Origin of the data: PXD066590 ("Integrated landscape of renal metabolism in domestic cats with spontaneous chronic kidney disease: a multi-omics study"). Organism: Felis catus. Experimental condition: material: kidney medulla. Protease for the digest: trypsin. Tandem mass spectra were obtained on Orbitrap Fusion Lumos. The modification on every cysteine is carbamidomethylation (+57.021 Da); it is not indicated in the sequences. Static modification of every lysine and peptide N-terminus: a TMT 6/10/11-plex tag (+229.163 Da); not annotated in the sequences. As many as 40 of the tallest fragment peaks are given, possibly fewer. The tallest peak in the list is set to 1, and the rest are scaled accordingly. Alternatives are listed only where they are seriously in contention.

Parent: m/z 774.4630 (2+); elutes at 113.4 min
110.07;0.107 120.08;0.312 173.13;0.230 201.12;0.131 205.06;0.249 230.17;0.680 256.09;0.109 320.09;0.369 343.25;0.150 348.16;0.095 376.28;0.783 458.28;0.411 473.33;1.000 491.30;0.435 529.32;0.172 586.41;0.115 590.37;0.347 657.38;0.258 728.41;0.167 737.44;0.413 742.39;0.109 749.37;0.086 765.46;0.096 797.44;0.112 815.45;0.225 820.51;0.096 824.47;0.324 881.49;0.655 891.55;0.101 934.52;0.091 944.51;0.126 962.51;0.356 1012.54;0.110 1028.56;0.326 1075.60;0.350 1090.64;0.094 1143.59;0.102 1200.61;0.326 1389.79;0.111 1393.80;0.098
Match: LDAQASFLPK, 0.99
Theoretical neutral mass: 1546.9125 Da | Error: -0.7 ppm | Share of listed intensity explained: 55% | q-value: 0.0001 | Source protein: Inter-alpha-trypsin inhibitor heavy chain H1 (ITIH1, A0ABI8AD18) | Protein positions: 204-213 | Precursor neutral mass: 1546.911 Da
Labelled peaks: {"473.33": "y2+", "376.28": "y1+", "230.17": "intact tag", "458.28": "b2+", "962.51": "b7+", "1075.60": "b8+", "120.08": "Imm-F", "657.38": "b4+", "815.45": "b6+", "529.32": "b3+", "728.41": "b5+", "343.25": "b1+", "944.51": "b7-H2O+", "586.41": "y3+", "797.44": "b6-H2O+", "891.55": "y6+", "765.46": "precursor-H2O++", "820.51": "y5+", "1090.64": "y8+", "934.52": "a7+"}